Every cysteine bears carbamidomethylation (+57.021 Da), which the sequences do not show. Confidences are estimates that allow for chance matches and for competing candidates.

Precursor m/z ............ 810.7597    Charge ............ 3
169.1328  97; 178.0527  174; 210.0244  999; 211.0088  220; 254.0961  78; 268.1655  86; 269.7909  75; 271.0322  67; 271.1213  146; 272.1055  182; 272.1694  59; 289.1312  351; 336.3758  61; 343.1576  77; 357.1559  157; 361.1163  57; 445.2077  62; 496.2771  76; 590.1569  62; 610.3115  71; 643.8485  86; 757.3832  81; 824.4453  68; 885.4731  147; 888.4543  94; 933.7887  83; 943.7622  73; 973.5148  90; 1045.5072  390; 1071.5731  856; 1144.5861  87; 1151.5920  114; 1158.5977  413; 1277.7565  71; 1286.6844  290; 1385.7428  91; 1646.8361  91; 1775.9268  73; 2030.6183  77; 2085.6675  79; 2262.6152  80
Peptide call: KCPVAVENFVKLCTGENVLPR, probability 0.99
Elemental formula: C106H176N30O31S2
Error: +0.6 ppm
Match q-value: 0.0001
Residues the ladder does not order: P3-V4, A5-V6, E7-F9, G15-L19, P20-R21
Assigned peaks: {"268.17": "int PVA", "271.12": "b2-18", "272.11": "b2-17", "272.17": "y2", "289.13": "b2", "343.16": "int VEN", "357.16": "int CPV", "496.28": "int PVAVE", "643.85": "y11^2", "885.47": "y8", "888.45": "y15^2", "973.51": "y17^2", "1045.51": "b9", "1071.57": "y19^2", "1144.59": "b10", "1151.59": "y20^2", "1158.60": "y10", "1286.68": "y11", "1385.74": "b12", "1646.84": "b14", "1775.93": "y15"}

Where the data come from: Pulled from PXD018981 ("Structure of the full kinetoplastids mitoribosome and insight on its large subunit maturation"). The study covers Leishmania tarentolae and Trypanosoma cruzi cruzi. Proteins were subjected to digestion with trypsin. Spectra from Q Exactive.